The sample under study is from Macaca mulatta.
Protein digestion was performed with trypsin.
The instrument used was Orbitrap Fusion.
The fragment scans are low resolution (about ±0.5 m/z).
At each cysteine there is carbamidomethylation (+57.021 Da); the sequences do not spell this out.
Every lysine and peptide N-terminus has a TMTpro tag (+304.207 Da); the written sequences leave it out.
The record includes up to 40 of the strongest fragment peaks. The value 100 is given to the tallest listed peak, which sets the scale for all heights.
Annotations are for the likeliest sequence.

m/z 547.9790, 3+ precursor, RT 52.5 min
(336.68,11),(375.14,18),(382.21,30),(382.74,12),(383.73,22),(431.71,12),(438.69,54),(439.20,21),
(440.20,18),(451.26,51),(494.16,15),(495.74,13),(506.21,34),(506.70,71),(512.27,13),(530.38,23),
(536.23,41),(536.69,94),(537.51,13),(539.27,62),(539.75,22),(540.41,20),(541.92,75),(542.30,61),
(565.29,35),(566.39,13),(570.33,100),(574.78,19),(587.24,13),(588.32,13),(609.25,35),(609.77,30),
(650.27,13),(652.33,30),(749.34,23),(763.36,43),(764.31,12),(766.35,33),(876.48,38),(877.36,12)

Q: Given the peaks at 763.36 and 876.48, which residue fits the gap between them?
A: The match is leucine or isoleucine (L/I): gap 113.12, residue mass 113.08.

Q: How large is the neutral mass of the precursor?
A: 1640.915 Da; that is (m/z − 1.00728) times 3.

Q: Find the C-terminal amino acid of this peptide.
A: Lysine, symbol K.

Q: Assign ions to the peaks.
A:
  451.26 y1 +K
  565.29 y2 +N
  652.33 y3 +S
  766.35 y4 +N
  383.73 y4^2+
  650.27 b3 +GQC
  763.36 b4 +I
  382.21 b4^2+
  876.48 b5 +I
  438.69 b5^2+
  495.74 b6^2+ +N
  539.27 b7^2+ +S
  749.34 y4-17
  530.38 b7-18^2+
  587.24 b8-18^2+
  541.92 parent-18^3+
  566.39 y2 isotope
  764.31 b4 isotope
  877.36 b5 isotope

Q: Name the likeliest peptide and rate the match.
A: GQCIINSNK (confidence 99%)

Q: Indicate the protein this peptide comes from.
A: Afamin (AFM, A0A5F7ZHW4), residues 311 to 319; it is shared, with other genes numbering 1.

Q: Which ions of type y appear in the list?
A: y1, y2, y3 and y4.